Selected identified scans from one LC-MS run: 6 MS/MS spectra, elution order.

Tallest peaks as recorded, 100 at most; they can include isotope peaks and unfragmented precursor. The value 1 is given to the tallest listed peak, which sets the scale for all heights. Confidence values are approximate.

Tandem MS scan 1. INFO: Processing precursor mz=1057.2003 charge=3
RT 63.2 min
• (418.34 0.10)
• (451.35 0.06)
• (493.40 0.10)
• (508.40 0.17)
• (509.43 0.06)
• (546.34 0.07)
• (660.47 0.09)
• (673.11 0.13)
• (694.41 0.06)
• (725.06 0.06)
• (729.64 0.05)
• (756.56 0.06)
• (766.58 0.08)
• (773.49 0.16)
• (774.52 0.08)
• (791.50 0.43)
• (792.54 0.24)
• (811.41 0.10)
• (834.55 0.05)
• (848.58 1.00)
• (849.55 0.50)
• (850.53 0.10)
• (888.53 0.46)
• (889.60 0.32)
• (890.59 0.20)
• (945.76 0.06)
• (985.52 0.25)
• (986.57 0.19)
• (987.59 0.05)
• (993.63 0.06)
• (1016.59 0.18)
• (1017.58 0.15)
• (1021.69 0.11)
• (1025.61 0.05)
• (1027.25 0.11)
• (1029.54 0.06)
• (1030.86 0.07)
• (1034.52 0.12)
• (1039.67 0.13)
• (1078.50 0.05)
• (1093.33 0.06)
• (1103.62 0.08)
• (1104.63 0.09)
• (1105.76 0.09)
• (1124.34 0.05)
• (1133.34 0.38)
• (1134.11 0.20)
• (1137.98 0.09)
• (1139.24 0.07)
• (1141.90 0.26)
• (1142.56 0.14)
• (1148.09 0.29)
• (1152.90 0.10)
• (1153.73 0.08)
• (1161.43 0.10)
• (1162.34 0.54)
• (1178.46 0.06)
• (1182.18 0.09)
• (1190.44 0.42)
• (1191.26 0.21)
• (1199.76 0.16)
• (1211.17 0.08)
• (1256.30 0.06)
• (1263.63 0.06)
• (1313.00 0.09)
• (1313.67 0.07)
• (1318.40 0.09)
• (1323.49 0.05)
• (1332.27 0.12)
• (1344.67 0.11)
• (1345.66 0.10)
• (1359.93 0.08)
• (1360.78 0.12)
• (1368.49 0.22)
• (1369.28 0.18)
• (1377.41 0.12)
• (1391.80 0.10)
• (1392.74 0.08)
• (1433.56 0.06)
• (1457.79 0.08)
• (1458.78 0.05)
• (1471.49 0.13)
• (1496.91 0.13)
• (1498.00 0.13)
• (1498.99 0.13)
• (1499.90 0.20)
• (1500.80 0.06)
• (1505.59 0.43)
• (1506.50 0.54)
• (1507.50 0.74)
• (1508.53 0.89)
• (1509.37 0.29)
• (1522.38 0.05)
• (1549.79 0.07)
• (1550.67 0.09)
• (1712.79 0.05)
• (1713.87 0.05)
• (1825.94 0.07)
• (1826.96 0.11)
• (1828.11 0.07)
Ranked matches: {"[+304.2071]-IQNLDQSC[+57.0215]QGTYIC[+57.0215]QAHGPWGK[+304.2071]": "confident, 99%"}
Molecular formula: C125[13C]14H215N35[15N]4O41S2
Explained intensity: 42%
Bonds covered: 19 of 21
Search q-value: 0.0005
Order taken from the database: G10-T11, Q15-A16
Assignments: 418.34: b_1, 451.35: y_1, 493.40: y_6^2+, 508.40: y_2, 509.43: y_2 isotope, 546.34: b_2, 660.47: b_3, 673.11: y_9^2+, 694.41: y_3, 729.64: y_10^2+, 756.56: b_4-NH3, 766.58: b_11-H2O^2+, 773.49: b_4, 791.50: y_4, 792.54: y_4 isotope, 811.41: y_11^2+, 848.58: y_5, 849.55: y_5 isotope, 888.53: b_5, 889.60: b_5 isotope, 985.52: y_6, 986.57: y_6 isotope, 993.63: b_14^2+, 1016.59: b_6, 1039.67: y_7-NH3, 1103.62: b_7, 1141.90: y_17^2+, 1161.43: b_17^2+, 1190.44: b_18^2+, 1263.63: b_8, 1313.00: y_20^2+, 1344.67: y_9, 1345.66: y_9 isotope, 1391.80: b_9, 1392.74: b_9 isotope, 1457.79: y_10, 1458.78: y_10 isotope, 1549.79: b_11, 1712.79: b_12, 1713.87: b_12 isotope, 1825.94: b_13

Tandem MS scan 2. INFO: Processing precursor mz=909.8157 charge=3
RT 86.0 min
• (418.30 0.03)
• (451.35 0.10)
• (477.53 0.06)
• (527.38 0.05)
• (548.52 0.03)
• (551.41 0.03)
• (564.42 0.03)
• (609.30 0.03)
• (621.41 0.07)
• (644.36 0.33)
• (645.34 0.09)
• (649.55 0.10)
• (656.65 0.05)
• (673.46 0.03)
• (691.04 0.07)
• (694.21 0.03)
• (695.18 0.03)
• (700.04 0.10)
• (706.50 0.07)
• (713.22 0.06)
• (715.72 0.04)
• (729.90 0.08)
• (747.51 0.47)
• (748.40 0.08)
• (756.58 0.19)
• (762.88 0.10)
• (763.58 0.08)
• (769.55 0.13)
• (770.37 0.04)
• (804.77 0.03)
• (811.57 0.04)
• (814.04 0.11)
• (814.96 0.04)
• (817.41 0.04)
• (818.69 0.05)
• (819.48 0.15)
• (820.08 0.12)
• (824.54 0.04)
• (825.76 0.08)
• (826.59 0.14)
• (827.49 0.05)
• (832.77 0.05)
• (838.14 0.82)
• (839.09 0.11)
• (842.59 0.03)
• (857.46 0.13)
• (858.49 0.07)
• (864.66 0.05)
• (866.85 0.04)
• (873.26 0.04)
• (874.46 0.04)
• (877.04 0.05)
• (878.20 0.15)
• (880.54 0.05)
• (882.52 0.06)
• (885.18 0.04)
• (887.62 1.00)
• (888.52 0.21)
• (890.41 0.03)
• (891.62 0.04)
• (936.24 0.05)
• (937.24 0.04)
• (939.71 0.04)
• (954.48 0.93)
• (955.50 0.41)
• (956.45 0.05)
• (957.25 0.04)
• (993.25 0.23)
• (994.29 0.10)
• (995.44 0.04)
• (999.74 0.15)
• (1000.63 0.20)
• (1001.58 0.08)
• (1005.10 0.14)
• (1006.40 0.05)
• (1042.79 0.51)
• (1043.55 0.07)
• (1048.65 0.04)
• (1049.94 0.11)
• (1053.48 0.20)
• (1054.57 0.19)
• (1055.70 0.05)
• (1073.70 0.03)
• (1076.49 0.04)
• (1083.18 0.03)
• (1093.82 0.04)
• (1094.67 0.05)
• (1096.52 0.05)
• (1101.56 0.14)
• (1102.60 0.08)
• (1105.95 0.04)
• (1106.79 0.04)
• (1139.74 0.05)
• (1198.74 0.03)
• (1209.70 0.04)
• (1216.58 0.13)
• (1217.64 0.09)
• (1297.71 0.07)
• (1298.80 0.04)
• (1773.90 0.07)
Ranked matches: {"[+304.2071]-SSSQYPFPVTLYVPNVPEGSVR": "confident, 99%"}
Molecular formula: C119[13C]7H192N28[15N]2O37
Explained intensity: 53%
Bonds covered: 8 of 21
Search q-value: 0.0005
Order taken from the database: S1-F7, P8-V9, V13-N15, P17-E18, G19-R22
Assignments: 418.30: y_4, 451.35: a_2, 527.38: y_10^2+, 644.36: y_6, 645.34: y_6 isotope, 649.55: b_9^2+, 700.04: b_10^2+, 747.51: b_11-H2O^2+, 756.58: b_11^2+ or y_14-H2O^2+, 814.04: y_15^2+, 838.14: b_12^2+, 857.46: y_8 or b_5, 887.62: y_16^2+ or b_13^2+, 954.48: y_9 or b_6, 993.25: b_15^2+, 1042.79: b_16^2+, 1053.48: y_10, 1101.56: b_7, 1102.60: b_7 isotope, 1216.58: y_11, 1217.64: y_11 isotope, 1297.71: b_9, 1298.80: b_9 isotope

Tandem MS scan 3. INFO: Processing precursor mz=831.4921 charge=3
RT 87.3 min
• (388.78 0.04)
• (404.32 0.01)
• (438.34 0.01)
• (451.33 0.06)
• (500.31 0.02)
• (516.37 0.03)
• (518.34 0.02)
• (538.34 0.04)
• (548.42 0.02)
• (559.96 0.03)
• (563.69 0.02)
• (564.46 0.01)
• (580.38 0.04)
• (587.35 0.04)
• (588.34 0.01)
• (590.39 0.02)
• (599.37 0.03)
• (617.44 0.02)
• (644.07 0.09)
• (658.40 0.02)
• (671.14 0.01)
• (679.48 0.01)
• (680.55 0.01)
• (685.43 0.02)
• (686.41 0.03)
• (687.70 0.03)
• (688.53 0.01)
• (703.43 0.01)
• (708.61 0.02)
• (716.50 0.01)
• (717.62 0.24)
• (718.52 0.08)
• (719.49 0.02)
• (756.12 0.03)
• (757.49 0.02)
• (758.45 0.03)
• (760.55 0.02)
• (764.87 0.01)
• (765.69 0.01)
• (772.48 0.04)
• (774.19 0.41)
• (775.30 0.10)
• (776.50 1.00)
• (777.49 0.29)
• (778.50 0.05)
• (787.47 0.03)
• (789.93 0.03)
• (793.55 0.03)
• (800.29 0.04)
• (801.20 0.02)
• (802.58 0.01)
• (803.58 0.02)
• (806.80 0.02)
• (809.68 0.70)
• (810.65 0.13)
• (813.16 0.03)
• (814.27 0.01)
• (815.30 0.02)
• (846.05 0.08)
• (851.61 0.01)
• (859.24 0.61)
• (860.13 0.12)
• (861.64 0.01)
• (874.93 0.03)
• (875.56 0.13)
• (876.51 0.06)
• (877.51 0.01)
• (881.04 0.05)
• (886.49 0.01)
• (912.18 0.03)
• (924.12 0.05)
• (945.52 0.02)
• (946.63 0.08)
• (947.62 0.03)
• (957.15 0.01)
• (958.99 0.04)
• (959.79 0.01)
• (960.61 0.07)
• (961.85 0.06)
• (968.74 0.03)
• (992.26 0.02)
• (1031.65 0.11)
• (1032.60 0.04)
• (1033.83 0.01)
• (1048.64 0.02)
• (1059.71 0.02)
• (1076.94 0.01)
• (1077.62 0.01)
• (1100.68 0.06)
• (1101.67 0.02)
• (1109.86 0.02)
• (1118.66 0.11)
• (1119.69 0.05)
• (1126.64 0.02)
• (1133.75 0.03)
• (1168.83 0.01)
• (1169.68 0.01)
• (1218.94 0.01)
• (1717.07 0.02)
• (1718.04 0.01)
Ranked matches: {"[+304.2071]-VSVQLEASPAFLAVPVEK[+304.2071]": "confident, 99%"}
Molecular formula: C103[13C]14H192N22[15N]4O32
Explained intensity: 67%
Bonds covered: 10 of 17
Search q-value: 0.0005
Order taken from the database: V1-E6, P9-A10, P15-V16
Assignments: 388.78: y_4^2+, 451.33: y_1, 580.38: y_2, 599.37: b_9-H2O^2+, 644.07: b_10^2+, 717.62: b_11^2+, 774.19: b_12^2+, 776.50: y_4, 777.49: y_4 isotope, 809.68: b_13^2+, 859.24: b_14^2+, 875.56: y_5, 876.51: y_5 isotope, 946.63: y_6, 947.62: y_6 isotope, 960.61: b_6, 1031.65: b_7, 1032.60: b_7 isotope, 1059.71: y_7, 1100.68: b_8-H2O, 1118.66: b_8, 1119.69: b_8 isotope

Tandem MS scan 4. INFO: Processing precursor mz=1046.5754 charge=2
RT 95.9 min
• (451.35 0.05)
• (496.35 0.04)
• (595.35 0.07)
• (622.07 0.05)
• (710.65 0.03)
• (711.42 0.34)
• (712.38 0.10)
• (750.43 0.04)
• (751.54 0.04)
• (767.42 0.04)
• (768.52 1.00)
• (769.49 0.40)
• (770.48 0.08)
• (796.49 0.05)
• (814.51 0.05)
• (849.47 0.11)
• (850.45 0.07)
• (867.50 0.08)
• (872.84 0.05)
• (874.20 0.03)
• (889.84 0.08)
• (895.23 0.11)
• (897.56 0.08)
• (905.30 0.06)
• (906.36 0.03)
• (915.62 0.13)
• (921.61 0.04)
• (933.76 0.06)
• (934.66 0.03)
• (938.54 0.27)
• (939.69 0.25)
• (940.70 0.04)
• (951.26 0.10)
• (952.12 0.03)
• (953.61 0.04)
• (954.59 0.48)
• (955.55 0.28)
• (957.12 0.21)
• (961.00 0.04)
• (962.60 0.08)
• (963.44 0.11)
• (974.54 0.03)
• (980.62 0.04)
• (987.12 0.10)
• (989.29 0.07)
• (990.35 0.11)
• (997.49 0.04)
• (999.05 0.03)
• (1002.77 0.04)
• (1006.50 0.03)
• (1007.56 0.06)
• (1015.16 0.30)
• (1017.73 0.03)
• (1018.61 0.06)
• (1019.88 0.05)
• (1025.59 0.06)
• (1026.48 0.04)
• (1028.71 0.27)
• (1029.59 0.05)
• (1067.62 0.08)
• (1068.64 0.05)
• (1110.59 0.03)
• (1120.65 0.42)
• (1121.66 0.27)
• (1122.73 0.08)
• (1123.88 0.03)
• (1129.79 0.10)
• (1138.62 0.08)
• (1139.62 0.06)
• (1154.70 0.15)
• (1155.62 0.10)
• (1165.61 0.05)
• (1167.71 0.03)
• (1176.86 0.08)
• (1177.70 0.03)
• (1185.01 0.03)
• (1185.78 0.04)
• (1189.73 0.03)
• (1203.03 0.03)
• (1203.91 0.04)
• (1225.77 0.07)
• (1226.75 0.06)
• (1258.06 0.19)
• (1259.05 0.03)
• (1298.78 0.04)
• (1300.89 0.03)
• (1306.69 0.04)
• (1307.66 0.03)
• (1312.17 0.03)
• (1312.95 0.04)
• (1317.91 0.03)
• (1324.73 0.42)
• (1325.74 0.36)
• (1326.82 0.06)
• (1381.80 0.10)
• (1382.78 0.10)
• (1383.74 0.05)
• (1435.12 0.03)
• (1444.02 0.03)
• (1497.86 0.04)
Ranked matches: {"[+42.0106]-ATPLAVNSAASLWGPYK[+304.2071]": "confident, 99%"}
Molecular formula: C91[13C]7H151N21[15N]2O27
Explained intensity: 56%
Bonds covered: 11 of 16
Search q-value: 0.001
Order taken from the database: T2-A5, N7-S8, P15-Y16
Assignments: 451.35: y_1, 496.35: b_5, 595.35: b_6, 711.42: y_3, 712.38: y_3 isotope, 768.52: y_4, 769.49: y_4 isotope, 796.49: b_8, 849.47: b_9-H2O, 867.50: b_9, 921.61: b_10-NH3, 938.54: b_10, 954.59: y_5, 955.55: y_5 isotope, 990.35: y_16^2+, 1007.56: b_11-H2O, 1025.59: b_11, 1026.48: b_11 isotope, 1067.62: y_6, 1068.64: y_6 isotope, 1120.65: b_12-H2O, 1138.62: b_12, 1139.62: b_12 isotope, 1154.70: y_7, 1155.62: y_7 isotope, 1225.77: y_8, 1226.75: y_8 isotope, 1306.69: b_13-H2O, 1324.73: b_13, 1325.74: b_13 isotope, 1381.80: b_14, 1382.78: b_14 isotope, 1497.86: y_11

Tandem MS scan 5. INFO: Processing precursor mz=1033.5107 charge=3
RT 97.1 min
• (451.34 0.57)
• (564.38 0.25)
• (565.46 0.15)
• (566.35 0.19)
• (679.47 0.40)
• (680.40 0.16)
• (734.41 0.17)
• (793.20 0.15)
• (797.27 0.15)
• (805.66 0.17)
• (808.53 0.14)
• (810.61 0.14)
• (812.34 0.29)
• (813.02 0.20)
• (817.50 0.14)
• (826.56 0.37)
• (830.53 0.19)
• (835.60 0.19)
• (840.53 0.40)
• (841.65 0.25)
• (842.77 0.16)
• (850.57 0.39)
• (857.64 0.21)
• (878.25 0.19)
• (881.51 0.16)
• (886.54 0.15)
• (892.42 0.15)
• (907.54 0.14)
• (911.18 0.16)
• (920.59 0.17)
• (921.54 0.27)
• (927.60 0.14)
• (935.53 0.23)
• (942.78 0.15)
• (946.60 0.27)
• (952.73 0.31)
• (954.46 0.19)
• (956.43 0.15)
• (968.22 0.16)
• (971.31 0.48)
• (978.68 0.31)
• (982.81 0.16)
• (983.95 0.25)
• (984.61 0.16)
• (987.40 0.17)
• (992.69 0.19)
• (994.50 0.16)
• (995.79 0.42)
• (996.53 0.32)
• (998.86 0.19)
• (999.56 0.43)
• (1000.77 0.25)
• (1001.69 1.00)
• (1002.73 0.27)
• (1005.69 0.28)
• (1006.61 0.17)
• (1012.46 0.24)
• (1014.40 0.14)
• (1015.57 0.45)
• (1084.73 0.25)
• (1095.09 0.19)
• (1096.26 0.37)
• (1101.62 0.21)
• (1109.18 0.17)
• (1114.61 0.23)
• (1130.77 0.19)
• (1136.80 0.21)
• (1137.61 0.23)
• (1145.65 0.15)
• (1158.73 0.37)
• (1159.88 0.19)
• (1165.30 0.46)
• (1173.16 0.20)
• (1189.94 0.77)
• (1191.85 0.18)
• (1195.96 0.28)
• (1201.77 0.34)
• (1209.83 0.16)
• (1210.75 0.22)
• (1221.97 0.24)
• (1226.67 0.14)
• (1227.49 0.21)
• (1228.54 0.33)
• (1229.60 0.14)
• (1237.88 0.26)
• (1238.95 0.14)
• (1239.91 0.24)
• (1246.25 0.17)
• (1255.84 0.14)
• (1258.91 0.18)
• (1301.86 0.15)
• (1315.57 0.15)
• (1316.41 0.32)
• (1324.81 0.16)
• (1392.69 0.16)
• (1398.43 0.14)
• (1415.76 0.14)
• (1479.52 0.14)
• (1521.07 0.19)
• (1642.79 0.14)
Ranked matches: {"[+304.2071]-DWSFPYEYSYGLQGGM[+15.9949]AFLDK[+304.2071]": "probable, 90%"}
Molecular formula: C133[13C]14H206N26[15N]4O41S
Explained intensity: 26%
Bonds covered: 12 of 20
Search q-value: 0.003
Order taken from the database: D1-F4, P5-E7, L12-Q13, G15-A17
Assignments: 451.34: y_1, 566.35: y_2, 679.47: y_3, 680.40: y_3 isotope, 808.53: y_4-H2O, 810.61: y_12^2+, 813.02: b_10-H2O^2+, 826.56: y_4, 840.53: b_4, 841.65: b_4 isotope, 850.57: b_11^2+, 935.53: y_14^2+, 971.31: b_13^2+, 999.56: b_14^2+, 1101.62: y_7, 1158.73: y_8, 1159.88: y_8 isotope, 1201.77: b_18-H2O^2+, 1210.75: b_18^2+, 1324.81: b_20^2+, 1392.69: b_8, 1642.79: b_10

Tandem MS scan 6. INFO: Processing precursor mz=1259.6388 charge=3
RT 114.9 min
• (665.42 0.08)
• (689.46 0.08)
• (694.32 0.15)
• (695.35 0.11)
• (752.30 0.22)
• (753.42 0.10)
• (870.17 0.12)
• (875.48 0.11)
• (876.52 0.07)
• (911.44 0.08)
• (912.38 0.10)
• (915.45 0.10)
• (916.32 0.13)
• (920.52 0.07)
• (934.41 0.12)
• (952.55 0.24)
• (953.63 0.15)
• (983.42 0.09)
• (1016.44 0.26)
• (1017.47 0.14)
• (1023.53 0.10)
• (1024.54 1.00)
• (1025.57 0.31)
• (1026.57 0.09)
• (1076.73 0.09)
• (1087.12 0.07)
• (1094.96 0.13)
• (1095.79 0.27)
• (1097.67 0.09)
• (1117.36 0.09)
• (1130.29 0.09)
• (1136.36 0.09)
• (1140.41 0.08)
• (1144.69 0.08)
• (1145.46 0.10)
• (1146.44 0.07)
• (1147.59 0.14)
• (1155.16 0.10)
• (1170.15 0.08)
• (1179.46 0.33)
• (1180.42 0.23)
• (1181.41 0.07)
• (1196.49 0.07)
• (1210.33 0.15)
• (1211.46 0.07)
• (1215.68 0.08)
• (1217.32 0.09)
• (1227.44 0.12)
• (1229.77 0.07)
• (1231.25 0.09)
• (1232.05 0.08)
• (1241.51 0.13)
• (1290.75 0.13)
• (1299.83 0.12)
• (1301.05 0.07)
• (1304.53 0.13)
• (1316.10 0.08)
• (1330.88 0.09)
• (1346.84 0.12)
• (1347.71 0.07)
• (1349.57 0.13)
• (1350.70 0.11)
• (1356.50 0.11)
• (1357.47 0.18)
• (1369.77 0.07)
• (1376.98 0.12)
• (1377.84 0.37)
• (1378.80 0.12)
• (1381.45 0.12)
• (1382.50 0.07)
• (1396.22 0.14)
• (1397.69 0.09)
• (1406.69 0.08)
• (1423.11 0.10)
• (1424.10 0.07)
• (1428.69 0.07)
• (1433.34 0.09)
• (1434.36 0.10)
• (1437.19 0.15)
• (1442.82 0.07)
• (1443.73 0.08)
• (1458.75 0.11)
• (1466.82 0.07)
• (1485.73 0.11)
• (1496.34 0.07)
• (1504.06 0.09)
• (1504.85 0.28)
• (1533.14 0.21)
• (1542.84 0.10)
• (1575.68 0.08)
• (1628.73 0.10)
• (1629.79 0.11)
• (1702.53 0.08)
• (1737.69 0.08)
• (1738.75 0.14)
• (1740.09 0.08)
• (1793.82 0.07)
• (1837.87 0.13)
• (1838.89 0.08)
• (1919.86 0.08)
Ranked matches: {"[+304.2071]-IATSAYIPLNNYLVFNDVDGLYTYTFEAER": "probable, 90%"}
Molecular formula: C169[13C]7H259N37[15N]2O53
Explained intensity: 28%
Bonds covered: 8 of 29
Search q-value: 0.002
Order taken from the database: I1-Y6, P8-Y12, L13-D19, G20-L21, T25-R30
Assignments: 752.30: y_6, 753.42: y_6 isotope, 911.44: b_6, 915.45: y_7, 1016.44: y_8, 1017.47: y_8 isotope, 1024.54: b_7, 1025.57: b_7 isotope, 1076.73: y_18^2+, 1179.46: y_9, 1180.42: y_9 isotope, 1290.75: b_21-H2O^2+, 1299.83: b_21^2+, 1349.57: y_11, 1350.70: y_11 isotope, 1381.45: b_22^2+

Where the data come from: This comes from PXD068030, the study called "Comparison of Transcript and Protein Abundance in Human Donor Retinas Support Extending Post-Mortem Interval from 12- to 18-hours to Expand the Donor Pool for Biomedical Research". Origin (species): Homo sapiens. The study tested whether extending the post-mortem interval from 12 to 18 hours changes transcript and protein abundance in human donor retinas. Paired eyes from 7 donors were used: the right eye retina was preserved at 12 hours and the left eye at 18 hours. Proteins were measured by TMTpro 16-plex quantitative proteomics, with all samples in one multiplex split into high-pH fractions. Cleavage enzyme: trypsin. Run on Orbitrap Eclipse, fragmented with CID. Expect fragment mass errors of up to 0.5 m/z.